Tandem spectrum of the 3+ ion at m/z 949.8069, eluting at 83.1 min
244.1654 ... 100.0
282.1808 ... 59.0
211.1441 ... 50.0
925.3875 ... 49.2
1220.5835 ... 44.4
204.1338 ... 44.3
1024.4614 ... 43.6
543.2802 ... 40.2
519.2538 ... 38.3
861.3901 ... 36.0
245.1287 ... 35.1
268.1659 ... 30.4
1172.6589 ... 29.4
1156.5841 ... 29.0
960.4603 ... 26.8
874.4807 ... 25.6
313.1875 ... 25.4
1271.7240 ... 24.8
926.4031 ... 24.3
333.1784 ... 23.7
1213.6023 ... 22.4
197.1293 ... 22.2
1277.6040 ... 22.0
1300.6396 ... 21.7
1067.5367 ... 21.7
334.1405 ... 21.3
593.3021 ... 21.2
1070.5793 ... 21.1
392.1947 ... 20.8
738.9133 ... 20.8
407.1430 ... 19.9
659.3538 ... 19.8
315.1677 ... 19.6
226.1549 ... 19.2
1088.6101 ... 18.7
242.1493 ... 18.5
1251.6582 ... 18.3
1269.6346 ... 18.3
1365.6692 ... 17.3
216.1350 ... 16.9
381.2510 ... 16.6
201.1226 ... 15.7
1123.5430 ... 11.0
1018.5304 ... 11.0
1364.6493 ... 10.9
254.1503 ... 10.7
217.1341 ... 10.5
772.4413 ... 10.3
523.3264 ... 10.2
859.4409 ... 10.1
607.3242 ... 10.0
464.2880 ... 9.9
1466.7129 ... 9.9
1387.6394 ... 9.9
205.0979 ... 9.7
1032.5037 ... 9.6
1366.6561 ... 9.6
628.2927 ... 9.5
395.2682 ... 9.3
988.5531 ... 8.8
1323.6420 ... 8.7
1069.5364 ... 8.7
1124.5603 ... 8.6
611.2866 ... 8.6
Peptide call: SKPFFPGLITYMTSGPVVC[+57.0215]M[+15.9949]VWEGK
Probability correct: 0.99
Modifications: carbamidomethylation on C19 and oxidation on M20
Mass error: +5.0 ppm
Share of listed intensity explained: 49%
Neutral mass: 2846.399 Da
Order taken from the database: S1-K2, P6-L8, I9-T10, M12-T13, C19-V21, G24-K25
Annotation: 204.1338: y2 | 333.1784: y3 | 519.2538: y4 | 925.3875: y7 | 1024.4614: y8 | 1123.5430: y9 | 1220.5835: y10 | 1277.6040: y11 | 1364.6493: y12 | 216.1350: b2 | 313.1875: b3 | 607.3242: b5 | 874.4807: b8 | 1088.6101: b10 | 1251.6582: b11 | 315.1677: y3-H2O | 861.3901: y7-CH4SO | 960.4603: y8-CH4SO | 1213.6023: y11-CH4SO | 1300.6396: y12-CH4SO | 1365.6692: b12-NH3 | 1466.7129: b13-NH3 | 1156.5841: b21-NH3(2+) | 254.1503: internal-GPV | 268.1659: internal-PGL | 381.2510: internal-PGLI | 392.1947: internal-PFF | 407.1430: internal-VC[+57.0215]M[+15.9949] | 659.3538: internal-PFFPGL

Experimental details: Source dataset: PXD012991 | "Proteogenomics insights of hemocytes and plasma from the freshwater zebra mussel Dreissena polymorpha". The analysed material came from Dreissena polymorpha. Proteins were proteolysed with trypsin. The peptides were measured on Q Exactive.